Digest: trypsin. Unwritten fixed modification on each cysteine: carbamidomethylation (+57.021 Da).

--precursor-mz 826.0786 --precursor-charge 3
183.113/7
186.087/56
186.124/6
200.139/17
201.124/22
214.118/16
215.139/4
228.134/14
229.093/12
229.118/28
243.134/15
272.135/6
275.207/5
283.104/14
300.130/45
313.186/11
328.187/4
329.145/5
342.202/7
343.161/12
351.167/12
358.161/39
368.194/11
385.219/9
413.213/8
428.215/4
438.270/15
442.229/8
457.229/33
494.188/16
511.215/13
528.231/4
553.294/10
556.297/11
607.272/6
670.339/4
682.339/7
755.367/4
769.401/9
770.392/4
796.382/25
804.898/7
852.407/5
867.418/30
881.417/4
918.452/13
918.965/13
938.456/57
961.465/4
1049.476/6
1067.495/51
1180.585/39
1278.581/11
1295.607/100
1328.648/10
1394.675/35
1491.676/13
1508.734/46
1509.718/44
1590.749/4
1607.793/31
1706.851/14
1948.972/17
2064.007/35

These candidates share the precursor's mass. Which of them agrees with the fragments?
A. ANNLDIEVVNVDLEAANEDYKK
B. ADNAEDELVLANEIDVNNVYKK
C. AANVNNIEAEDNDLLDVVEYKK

The answer is ANNLDIEVVNVDLEAANEDYKK, option A. Series b and y, matched ions: 19 for A, 2 for B and 2 for C.

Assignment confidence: 0.99
Matched peaks: b2 = 186.09; VN-CO internal = 186.12; NL-CO internal = 200.14; LD-CO internal = 201.12; VN internal = 214.12; IE-CO internal = 215.14; NL internal = 228.13; NN internal = 229.09; LD internal = 229.12; IE internal = 243.13; a3 = 272.14; y2 = 275.21; b3-NH3 = 283.10; b3 = 300.13; VVN internal = 313.19; EVV internal = 328.19; NVD internal = 329.15; LDI internal = 342.20; NLD internal = 343.16; DIE internal = 358.16; a4 = 385.22; b4 = 413.21; VNVD internal = 428.22; y3 = 438.27; EVVN internal = 442.23; DIEV internal = 457.23; b5-NH3 = 511.22; y4 = 553.29; y5 = 682.34; y6 = 796.38; b8-NH3 = 852.41; y7 = 867.42; y16^2 = 918.45; y8 = 938.46; y9 = 1067.50; y10 = 1180.59; y11-NH3 = 1278.58; y11 = 1295.61; y12 = 1394.68; y14-NH3 = 1590.75; y14 = 1607.79; y15 = 1706.85; y17 = 1948.97; y18 = 2064.01